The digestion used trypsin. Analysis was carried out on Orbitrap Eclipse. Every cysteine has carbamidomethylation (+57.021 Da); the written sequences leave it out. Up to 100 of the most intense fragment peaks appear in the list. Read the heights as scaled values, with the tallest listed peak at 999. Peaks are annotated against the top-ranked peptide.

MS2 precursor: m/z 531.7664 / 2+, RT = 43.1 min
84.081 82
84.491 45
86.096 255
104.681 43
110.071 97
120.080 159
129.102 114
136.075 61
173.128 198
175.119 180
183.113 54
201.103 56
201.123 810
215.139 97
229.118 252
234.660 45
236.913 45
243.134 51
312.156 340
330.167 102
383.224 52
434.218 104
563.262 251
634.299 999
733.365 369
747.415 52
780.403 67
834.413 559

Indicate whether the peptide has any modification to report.
None to report.

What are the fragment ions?
175.119 y1; 434.218 y3; 563.262 y4; 634.299 y5; 733.365 y6; 834.413 y7; 229.118 b2; 330.167 b3; 312.156 b3-18; 201.123 a2; 215.139 internal LT; 86.096 imm. L/I

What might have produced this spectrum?
DLTVAEMQR
Certainty: almost certain, 99%

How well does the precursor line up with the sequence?
The theoretical value, m/z 531.7660, yields a relative error of +0.7 ppm.

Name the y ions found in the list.
y1, y3, y4, y5, y6 and y7.